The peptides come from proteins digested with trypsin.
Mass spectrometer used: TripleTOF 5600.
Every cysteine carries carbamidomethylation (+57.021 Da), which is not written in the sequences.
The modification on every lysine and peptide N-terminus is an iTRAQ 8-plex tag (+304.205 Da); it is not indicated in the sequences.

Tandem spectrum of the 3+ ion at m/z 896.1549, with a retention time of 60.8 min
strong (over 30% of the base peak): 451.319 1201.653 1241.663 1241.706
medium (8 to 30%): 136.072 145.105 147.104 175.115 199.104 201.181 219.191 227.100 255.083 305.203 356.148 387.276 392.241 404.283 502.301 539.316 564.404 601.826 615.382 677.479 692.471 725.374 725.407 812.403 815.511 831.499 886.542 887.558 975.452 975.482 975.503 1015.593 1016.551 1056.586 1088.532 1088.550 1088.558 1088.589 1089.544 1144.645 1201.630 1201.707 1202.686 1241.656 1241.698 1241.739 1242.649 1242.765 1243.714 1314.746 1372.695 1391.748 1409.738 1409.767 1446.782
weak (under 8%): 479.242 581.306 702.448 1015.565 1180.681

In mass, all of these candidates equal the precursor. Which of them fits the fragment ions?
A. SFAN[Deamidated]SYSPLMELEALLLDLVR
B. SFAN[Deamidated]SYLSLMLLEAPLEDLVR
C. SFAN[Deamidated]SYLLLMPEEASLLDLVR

C
The number of matched b and y ions is 8 for A, 8 for B and 16 for C.

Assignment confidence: 98%
Labelled peaks:
356.148 internal-PEE
387.276 y3
392.241 b1
502.301 y4
539.316 b2
615.382 y5
725.374 b4
812.403 b5
815.511 y7
886.542 y8
975.482 b6
1015.565 y9
1088.558 b7
1201.630 b8
1241.663 y11
1314.746 b9
1372.695 y12